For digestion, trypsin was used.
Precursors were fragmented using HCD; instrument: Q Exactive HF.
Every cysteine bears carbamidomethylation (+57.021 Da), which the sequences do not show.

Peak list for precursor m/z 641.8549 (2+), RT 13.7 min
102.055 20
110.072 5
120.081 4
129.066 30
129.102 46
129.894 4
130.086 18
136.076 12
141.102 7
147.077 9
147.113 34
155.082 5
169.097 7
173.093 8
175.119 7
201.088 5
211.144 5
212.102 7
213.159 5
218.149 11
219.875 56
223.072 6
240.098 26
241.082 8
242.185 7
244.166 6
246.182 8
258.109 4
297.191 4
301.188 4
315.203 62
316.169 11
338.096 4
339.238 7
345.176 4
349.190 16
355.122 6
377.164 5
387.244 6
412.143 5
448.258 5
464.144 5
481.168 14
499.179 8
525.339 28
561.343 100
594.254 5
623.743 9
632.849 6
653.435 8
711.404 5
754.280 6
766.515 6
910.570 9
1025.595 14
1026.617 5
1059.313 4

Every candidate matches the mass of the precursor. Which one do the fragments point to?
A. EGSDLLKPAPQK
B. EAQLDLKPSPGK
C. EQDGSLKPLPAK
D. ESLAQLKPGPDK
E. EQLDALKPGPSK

Option C.

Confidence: 99%
Fragment annotation:
a1 102.055
y1-H2O 129.102
y1-NH3 130.086
y1 147.113
y2 218.149
b2-H2O 240.098
b2-NH3 241.082
b2 258.109
y3-H2O 297.191
y3 315.203
int(LKP) 339.238
b3-H2O 355.122
b4-H2O 412.143
b5-H2O 499.179
y5 525.339
precursor-H2O++ 632.849
y6 653.435
y7 766.515
y9 910.570
y10 1025.595